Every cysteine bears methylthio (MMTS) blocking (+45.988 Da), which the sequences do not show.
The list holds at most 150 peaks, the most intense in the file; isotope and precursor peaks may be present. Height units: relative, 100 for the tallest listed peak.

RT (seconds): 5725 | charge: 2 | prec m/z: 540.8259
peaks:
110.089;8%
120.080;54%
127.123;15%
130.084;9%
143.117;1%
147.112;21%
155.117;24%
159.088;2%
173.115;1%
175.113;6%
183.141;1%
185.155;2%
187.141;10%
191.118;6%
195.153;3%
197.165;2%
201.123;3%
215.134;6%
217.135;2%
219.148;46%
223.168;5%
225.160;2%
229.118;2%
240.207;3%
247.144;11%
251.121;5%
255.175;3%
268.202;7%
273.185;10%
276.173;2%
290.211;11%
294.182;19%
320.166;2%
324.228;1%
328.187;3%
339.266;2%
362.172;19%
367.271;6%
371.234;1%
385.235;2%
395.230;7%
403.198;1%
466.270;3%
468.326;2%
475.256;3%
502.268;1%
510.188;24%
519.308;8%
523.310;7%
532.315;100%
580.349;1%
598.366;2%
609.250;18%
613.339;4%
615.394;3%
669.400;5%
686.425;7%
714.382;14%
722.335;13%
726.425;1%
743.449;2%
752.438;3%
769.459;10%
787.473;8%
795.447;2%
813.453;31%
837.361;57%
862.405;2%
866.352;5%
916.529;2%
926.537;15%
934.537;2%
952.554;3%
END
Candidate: (+26)-KLVTFATFK
Match confidence: 0.90
Other possibilities: none found
Explained intensity: 54%
Source protein: FABP domain-containing protein (HPBE_LOCUS19360, A0A183GBA0)
Location: 53-61
Species: Heligmosomoides polygyrus
Neutral mass: 1079.637 Da
Annotated peaks: 120.080 = Imm-F, 127.123 = a1+, 130.084 = y1-NH3+, 147.112 = y1+, 155.117 = b1+, 201.123 = int VT, 240.207 = a2+, 268.202 = b2+, 276.173 = y2-H2O+, 294.182 = y2+, 367.271 = b3+, 385.235 = b7-H2O++, 395.230 = y3+, 466.270 = y4+, 468.326 = b4+, 532.315 = precursor-NH3++, 598.366 = b5-NH3+, 613.339 = y5+, 615.394 = b5+, 669.400 = b6-NH3+, 686.425 = b6+, 714.382 = y6+, 769.459 = b7-H2O+, 787.473 = b7+, 795.447 = y7-H2O+, 813.453 = y7+, 916.529 = b8-H2O+, 926.537 = y8+, 934.537 = b8+

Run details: Organism: Heligmosomoides polygyrus bakeri. L4 larvae collected 6 days post infection, cultured in vitro by sex; excretory-secretory proteins trypsin digested; LC-MS/MS on LTQ Orbitrap Elite (HCD); Mascot search against NCBInr Nematoda. Experimental condition: material: excretory-secretory products; time: L4 stage (6 days post infection). Cleavage enzyme: trypsin. Spectrometer: LTQ Orbitrap Elite.